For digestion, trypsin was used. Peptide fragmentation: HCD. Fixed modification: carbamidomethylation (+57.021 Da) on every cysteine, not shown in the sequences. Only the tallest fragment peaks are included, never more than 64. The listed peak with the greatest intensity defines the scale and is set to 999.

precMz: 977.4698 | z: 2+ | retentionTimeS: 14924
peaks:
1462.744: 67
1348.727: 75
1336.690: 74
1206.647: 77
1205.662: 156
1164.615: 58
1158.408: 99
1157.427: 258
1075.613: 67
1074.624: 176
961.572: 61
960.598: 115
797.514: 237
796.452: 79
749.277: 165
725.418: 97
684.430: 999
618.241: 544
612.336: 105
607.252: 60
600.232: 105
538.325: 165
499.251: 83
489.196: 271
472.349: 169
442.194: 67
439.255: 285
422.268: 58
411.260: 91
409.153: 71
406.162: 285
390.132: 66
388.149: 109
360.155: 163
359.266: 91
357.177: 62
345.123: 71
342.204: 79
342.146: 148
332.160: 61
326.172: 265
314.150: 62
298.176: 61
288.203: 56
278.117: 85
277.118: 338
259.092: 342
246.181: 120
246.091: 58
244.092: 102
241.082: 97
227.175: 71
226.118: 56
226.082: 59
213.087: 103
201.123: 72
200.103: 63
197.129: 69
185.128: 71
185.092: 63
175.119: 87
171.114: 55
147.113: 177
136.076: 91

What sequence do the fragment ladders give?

Precursor at m/z 977.4698 and 2+, hence neutral mass 1952.925 Da.

The y-ion series, read from the C-terminus, with a start of 19.018 (water plus a proton):
y1 147.113: +128.095 = K
y2 246.181: +99.068 = V
y3 359.266: +113.085 = L/I
y4 472.349: +113.083 = L/I
y6 684.430: +212.081 = possibly D + P (order not shown)
y7 797.514: +113.084 = L/I
y9 1074.624: +277.110 = possibly N + Y (order not shown)
y10 1205.662: +131.038 = M
y11 1336.690: +131.028 = M
What remains between the final y ion and the whole peptide (MH+)? 617.24 = a gap, not read here

The b-ion series, read from the N-terminus, with a start of 1.007 (one proton):
b2 213.087: +212.080 = possibly D + P (order not shown)
b3 360.155: +147.068 = F
b4 489.196: +129.041 = E
b5 618.241: +129.045 = E
b6 749.277: +131.036 = M
b 1157.427: +408.150 = a gap, not read here

From these steps alone: <gap 212.080>FEEMM<gap 277.110>L<gap 212.081>LLVK. Read L as L or I.

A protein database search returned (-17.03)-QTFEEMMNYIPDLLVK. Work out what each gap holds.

(-17.03)-QT weighs 212.080, for the gap of 212.080.
NY weighs 277.106, for the gap of 277.110.
PD weighs 212.080, for the gap of 212.081.
Total: 1952.926 Da calculated, 1952.925 Da from the precursor.

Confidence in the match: 99%
What each peak is: 136.08 immonium Y, 147.11 y_1, 185.09 a_2, 213.09 b_2, 227.18 internal-LL, 241.08 internal-EE-H2O, 246.09 internal-MN, 246.18 y_2, 259.09 internal-EE, 277.12 internal-FE, 326.17 internal-IPD, 332.16 a_3, 342.15 b_3-H2O, 342.20 internal-DLL, 359.27 y_3, 360.16 b_3, 388.15 internal-FEE-H2O, 390.13 internal-EEM, 406.16 internal-FEE, 409.15 internal-MNY, 439.26 internal-IPDL, 472.35 y_4, 489.20 b_4, 538.33 internal-PDLLV, 600.23 b_5-H2O, 618.24 b_5, 684.43 y_6, 749.28 b_6, 797.51 y_7, 1074.62 y_9, 1157.43 b_9, 1205.66 y_10, 1336.69 y_11